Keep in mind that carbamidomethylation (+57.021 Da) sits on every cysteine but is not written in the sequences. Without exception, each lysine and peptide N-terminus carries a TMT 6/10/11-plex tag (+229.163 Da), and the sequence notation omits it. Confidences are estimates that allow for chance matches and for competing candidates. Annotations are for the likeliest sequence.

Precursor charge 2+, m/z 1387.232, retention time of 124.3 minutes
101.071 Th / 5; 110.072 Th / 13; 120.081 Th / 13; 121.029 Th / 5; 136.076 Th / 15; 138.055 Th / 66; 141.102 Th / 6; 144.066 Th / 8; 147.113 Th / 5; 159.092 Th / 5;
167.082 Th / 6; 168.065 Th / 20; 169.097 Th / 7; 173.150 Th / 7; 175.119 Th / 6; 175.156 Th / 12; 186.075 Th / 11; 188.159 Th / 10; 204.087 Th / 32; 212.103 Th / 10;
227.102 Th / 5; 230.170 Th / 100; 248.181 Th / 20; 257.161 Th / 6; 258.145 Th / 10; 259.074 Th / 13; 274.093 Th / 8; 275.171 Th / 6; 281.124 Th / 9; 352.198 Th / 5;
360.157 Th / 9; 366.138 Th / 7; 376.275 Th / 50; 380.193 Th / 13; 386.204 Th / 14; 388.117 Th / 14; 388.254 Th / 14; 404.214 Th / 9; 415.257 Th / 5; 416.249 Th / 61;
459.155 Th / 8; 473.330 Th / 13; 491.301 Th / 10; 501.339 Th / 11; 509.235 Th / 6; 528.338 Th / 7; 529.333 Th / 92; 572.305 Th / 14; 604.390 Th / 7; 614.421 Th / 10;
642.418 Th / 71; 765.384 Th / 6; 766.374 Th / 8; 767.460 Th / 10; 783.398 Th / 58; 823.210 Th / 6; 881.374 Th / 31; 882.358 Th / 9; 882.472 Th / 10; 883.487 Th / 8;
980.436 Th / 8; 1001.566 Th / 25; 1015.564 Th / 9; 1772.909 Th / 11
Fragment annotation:
120.081,immonium F
136.076,immonium Y
159.092,immonium W
230.170,whole tag
360.157,int(PFD)
376.275,y1
388.254,a1
416.249,b1
491.301,y2
501.339,a2
529.333,b2
604.390,y3
614.421,a3
642.418,b3
1001.566,b6
1015.564,y6
1772.909,y13
Proposed peptide: WLIPFDPALTEMDTFYLDK (confidence 0.99)
PTMs: only the fixed ones
Theoretical neutral mass: 2772.4490 Da
Intensity explained: 47%
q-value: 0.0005
Taxon: Bos taurus

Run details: The sample was sourced from Bos taurus. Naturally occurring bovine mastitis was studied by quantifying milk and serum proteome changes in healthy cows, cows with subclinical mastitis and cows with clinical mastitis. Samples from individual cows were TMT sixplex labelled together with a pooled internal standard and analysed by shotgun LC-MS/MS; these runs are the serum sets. Conditions of this sample: material: serum. Protease for the digest: trypsin. Instrument | Q Exactive.